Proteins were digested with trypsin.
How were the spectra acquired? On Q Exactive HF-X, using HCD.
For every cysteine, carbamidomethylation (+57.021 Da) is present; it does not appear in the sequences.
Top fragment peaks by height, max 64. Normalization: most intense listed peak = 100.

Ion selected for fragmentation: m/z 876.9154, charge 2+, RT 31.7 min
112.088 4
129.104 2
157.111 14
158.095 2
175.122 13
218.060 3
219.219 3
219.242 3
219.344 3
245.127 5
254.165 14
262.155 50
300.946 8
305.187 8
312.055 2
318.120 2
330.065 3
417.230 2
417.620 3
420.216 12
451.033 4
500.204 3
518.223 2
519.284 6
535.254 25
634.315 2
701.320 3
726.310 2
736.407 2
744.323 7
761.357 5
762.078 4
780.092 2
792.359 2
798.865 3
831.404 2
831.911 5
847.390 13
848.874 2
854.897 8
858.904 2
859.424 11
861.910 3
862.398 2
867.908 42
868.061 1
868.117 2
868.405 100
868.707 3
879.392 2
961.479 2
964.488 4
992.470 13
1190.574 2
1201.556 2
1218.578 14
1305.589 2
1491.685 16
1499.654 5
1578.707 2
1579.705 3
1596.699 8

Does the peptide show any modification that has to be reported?
Negative.

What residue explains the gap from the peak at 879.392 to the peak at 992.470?
Measured gap 113.078 versus residue mass 113.084: a match to leucine or isoleucine (L/I).

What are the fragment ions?
175.122 = y1 +R; 262.155 = y2 +S; 535.254 = y5 +SGE; 761.357 = y7 +PE; 961.479 = y9 +SL; 1499.654 = y14; 1596.699 = y15 +P; 798.865 = y15++; 254.165 = b2 +RP; 792.359 = b7; 879.392 = b8 +S; 992.470 = b9 +L; 1218.578 = b11 +PE; 1305.589 = b12 +S; 1491.685 = b14 +GE; 1578.707 = b15 +S; 157.111 = y1-H2O; 158.095 = y1-NH3; 245.127 = y2-NH3; 518.223 = y5-NH3; 744.323 = y7-NH3; 1579.705 = y15-NH3; 1201.556 = b11-NH3; 1190.574 = a11; 867.908 = p-H2O++; 868.405 = p-NH3++; 500.204 = PESGE internal; 112.088 = immonium R-NH3

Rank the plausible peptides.
1) RPGGYCTSLPESGESR [0.99]

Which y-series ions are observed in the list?
y1, y2, y5, y7, y9, y14 and y15.

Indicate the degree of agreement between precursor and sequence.
The mass error is +15.1 ppm, as the calculated m/z is 876.9021.

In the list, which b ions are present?
b2, b7, b8, b9, b11, b12, b14 and b15.

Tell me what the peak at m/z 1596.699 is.
m/z: 1596.699 | Ion: y15 | Description: the last 15 residues (PGGYCTSLPESGESR), charge 1+